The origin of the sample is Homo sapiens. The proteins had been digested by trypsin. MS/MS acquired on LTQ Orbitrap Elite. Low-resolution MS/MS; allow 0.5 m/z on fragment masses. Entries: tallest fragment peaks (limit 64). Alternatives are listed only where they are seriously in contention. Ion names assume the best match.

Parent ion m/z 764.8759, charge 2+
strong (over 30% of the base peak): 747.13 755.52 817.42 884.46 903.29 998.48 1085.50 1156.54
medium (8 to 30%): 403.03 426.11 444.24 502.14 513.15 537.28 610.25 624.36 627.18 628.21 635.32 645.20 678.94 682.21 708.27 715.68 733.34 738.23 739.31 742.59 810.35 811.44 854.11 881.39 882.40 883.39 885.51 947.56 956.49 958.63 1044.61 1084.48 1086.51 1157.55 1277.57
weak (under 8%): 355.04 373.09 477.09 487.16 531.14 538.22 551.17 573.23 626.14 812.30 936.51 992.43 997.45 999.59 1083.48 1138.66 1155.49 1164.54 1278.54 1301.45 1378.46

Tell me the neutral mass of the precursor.
Subtract 1.00728 from the m/z and multiply the result by 2: 1527.737 Da.

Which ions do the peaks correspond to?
[(537.28, "y5"), (624.36, "y6 +S"), (884.46, "y8 +PY"), (998.48, "y9 +N"), (1085.50, "y10 +S"), (1156.54, "y11 +A"), (635.32, "y12^2 +L"), (678.94, "y13^2 +S"), (373.09, "b4"), (444.24, "b5 +A"), (531.14, "b6 +S"), (645.20, "b7 +N"), (992.43, "b10 +PYS"), (1164.54, "b12 +GD"), (1277.57, "b13 +L"), (1378.46, "b14 +T"), (1138.66, "y11-H2O"), (355.04, "b4-H2O"), (426.11, "b5-H2O"), (513.15, "b6-H2O"), (627.18, "b7-H2O"), (755.52, "parent-H2O^2"), (885.51, "y8+i"), (999.59, "y9+i"), (1086.51, "y10+i"), (1157.55, "y11+i"), (1278.54, "b13+i")]

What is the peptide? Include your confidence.
DGSLASNPYSGDLTK[+4.0251]
Estimated probability: 99%

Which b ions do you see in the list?
b4, b5, b6, b7, b10, b12, b13 and b14.

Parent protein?
Ubiquitin-associated protein 2-like (UBAP2L, Q14157), residues 850 to 864.